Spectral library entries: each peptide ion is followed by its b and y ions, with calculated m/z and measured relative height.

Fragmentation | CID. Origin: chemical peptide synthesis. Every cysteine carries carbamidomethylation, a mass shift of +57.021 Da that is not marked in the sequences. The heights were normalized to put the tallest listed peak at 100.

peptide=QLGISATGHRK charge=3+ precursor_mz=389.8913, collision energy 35
(147.113,1) y1
(152.111,1) y2^2
(220.640,1) y3^2
(242.150,2) b2
(249.151,2) y4^2
(299.171,1) b3
(299.675,4) y5^2
(303.214,1) y2
(335.193,7) y6^2
(378.709,100) y7^2
(412.255,1) b4
(435.251,4) y8^2
(440.273,1) y3
(463.762,76) y9^2
(497.294,4) y4
(499.287,1) b5
(511.281,13) b10^2
(520.304,3) y10^2
(570.325,1) b6
(598.342,1) y5
(669.379,1) y6
(756.411,1) y7
(926.517,1) y9

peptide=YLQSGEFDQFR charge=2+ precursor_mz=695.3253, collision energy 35
(277.155,14) b2
(322.187,12) y2
(356.674,1) y5^2
(405.213,16) b3
(421.196,2) y6^2
(449.706,1) y7^2
(450.246,16) y3
(492.245,9) b4
(493.222,2) y8^2
(549.267,6) b5
(557.252,61) y9^2
(565.273,25) y4
(613.794,8) y10^2
(678.309,16) b6
(712.341,44) y5
(825.378,7) b7
(841.384,19) y6
(898.405,50) y7
(940.405,9) b8
(985.437,100) y8
(1068.463,7) b9
(1113.496,38) y9
(1215.532,6) b10
(1226.580,1) y10

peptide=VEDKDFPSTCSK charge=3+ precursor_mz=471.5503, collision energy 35
(147.113,1) y1
(229.118,25) b2
(234.145,1) y2
(248.115,1) y4^2
(291.631,1) y5^2
(294.137,1) b5^2
(340.158,60) y6^2
(344.145,3) b3
(367.671,18) b6^2
(394.175,4) y3
(413.692,5) y7^2
(416.198,13) b7^2
(459.714,100) b8^2
(471.205,1) y8^2
(472.240,1) b4
(495.223,12) y4
(535.253,4) y9^2
(582.255,31) y5
(587.267,12) b5
(590.253,1) b10^2
(592.766,80) y10^2
(633.769,1) b11^2
(657.288,58) y11^2
(679.308,19) y6
(734.336,31) b6
(826.376,1) y7
(831.388,1) b7
(918.420,1) b8
(941.403,1) y8
(1019.468,1) b9

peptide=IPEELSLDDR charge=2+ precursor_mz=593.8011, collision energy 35
(175.119,2) y1
(211.144,2) b2
(290.146,21) y2
(340.187,2) b3
(359.690,1) y6^2
(405.173,5) y3
(424.211,1) y7^2
(469.229,8) b4
(488.733,1) y8^2
(518.257,4) y4
(537.259,100) y9^2
(582.313,5) b5
(605.289,14) y5
(669.345,1) b6
(718.373,10) y6
(782.429,1) b7
(847.416,10) y7
(897.456,22) b8
(976.458,15) y8
(1012.483,4) b9
(1073.511,5) y9

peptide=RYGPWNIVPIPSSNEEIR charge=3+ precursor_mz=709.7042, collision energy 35
(209.126,1) y3^2
(273.648,1) y4^2
(288.203,1) y2
(320.172,1) b2
(374.185,1) y6^2
(377.193,2) b3
(387.688,3) b6^2
(417.246,1) y3
(444.230,46) b7^2
(466.228,54) y8^2
(474.246,1) b4
(493.764,93) b8^2
(542.290,14) b9^2
(546.288,1) y4
(571.296,100) y10^2
(598.832,41) b10^2
(620.830,6) y11^2
(647.359,3) b11^2
(660.325,5) b5
(660.331,5) y5
(677.372,6) y12^2
(690.875,31) b12^2
(734.391,2) b13^2
(734.394,2) y13^2
(747.363,2) y6
(774.368,14) b6
(791.412,2) b14^2
(827.433,1) y14^2
(834.395,4) y7
(875.960,2) y15^2
(887.452,24) b7
(904.471,1) y16^2
(931.448,54) y8
(976.997,2) b17^2
(986.002,1) y17^2
(986.521,60) b8
(1044.532,2) y9
(1083.573,1) b9
(1141.585,84) y10
(1196.657,12) b10
(1240.653,2) y11
(1293.710,1) b11